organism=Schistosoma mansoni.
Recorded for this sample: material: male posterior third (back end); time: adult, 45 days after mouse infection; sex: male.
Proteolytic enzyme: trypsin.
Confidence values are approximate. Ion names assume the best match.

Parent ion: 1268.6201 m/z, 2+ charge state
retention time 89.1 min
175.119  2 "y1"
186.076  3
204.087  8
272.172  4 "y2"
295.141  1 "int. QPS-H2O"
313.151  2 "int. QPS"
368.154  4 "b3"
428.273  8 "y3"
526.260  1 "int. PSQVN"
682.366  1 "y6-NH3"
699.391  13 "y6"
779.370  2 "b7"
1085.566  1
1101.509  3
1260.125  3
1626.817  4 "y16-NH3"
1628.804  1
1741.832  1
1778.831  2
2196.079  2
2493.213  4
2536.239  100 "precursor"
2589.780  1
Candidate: [Gln->pyro-Glu]-QQQPSQVNPTGTSSVVTDVGDRPR, probability 90%
Formula: C104H170N34O40
Error: -2.3 ppm
Share of listed intensity explained: 82%
Bond coverage: 6 of 23
Precursor neutral mass: 2535.226 Da